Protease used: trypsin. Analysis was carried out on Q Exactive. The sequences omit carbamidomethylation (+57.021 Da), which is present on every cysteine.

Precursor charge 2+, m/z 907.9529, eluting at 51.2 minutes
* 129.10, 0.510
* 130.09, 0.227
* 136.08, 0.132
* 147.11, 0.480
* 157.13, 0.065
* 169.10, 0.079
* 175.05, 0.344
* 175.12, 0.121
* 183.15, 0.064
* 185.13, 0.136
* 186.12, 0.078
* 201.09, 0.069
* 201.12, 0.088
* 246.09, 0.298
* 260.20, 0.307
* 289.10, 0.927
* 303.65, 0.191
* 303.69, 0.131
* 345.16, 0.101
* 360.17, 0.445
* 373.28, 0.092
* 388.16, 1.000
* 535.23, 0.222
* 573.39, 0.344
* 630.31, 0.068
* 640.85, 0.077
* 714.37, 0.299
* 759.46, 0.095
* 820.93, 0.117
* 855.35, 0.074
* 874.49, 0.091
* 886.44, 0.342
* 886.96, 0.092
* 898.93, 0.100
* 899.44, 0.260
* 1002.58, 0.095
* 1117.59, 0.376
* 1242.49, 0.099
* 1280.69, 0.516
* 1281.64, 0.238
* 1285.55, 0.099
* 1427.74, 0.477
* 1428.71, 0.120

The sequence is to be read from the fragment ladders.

The precursor at m/z 907.9529 with charge 2+ has a neutral mass of 1813.891 Da.

Reading from the C-terminal end, the y series starts at water plus a proton (19.018):
y1 147.11: +128.09 = K
y2 260.20: +113.09 = L/I
y3 373.28: +113.08 = L/I
y5 573.39: +200.11 = a gap that fits L/I + S, or T + V (order open)
y? 759.46: +186.07 = a gap that fits W, or A + D, or E + G (order open)
y? 874.49: +115.03 = D
y? 1002.58: +128.09 = K
y? 1427.74: +425.16 = a gap (residues unknown)
The last y ion falls 387.16 short of MH+, which corresponds to a gap (residues unknown)

b ions in order from the N-terminus, measured from a proton (1.007):
b? 175.05: +174.04 = a gap (residues unknown)
b? 289.10: +114.05 = N
b? 388.16: +99.06 = V
b? 535.23: +147.07 = F
b? 1242.49: +707.26 = a gap (residues unknown)

Given the precursor mass, the b ion at 535.23 and the y ion at 1002.58 break bonds that are 278.10 apart: a gap that fits D + Y, or F + M, or M + M(+15.99) (order open)

The steps fix [gap 174.04]NVF[gap 278.10]KD[gap 186.07][gap 200.11]LLK, where a mass stands for residues that they leave open. I and L are not distinguished.

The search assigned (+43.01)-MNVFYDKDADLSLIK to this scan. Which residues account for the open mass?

174.04 Da is (+43.01)-M, whose residues add up to 174.046.
278.10 Da is YD, whose residues add up to 278.090.
186.07 Da is AD, whose residues add up to 186.064.
200.11 Da is LS, whose residues add up to 200.116.
Total: 1813.892 Da calculated, 1813.891 Da from the precursor.

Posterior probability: 0.90
Ion assignments:
y1-18	129.10
y1-17	130.09
imm. Y	136.08
y1	147.11
b1	175.05
int LS	201.12
y2	260.20
b2	289.10
a3	360.17
y3	373.28
b3	388.16
b4	535.23
y5	573.39
y12^2	714.37
y7	759.46
y14^2	820.93
y8	874.49
precursor-17^2	899.44
y9	1002.58
b10	1242.49
y12	1427.74